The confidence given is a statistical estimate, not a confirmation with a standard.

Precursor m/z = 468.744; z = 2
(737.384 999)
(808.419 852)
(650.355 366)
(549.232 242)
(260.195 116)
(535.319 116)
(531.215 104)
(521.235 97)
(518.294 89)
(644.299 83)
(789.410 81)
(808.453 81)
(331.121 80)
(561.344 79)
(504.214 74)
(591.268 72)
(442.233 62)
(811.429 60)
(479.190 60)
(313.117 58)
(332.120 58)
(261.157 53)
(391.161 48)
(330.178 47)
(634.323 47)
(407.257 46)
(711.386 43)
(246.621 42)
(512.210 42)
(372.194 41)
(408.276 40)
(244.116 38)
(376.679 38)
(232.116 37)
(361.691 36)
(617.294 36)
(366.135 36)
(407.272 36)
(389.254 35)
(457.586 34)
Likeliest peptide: GAASDQFLK
Confidence in the match: 0.99
Mods: none | Theoretical neutral mass: 935.4712 Da | Share of listed intensity explained: 59% | Cleavages seen: 6 of 8 | Taxon: Caulobacter vibrioides | Measured neutral mass: 935.473 Da
Annotated peaks: 260.20: y2 | 389.25: y3-18 | 391.16: int DQF | 407.27: y3 | 512.21: b6-18 | 518.29: y4-17 | 535.32: y4 | 650.36: y5 | 737.38: y6 | 808.42: y7

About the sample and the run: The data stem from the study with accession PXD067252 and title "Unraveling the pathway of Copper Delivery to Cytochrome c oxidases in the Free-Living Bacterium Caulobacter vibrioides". Species sampled: Caulobacter vibrioides NA1000. Sample conditions: strain: NA1000; material: whole cells. Digestion protease: trypsin. Measurements were performed with timsTOF Pro as the instrument.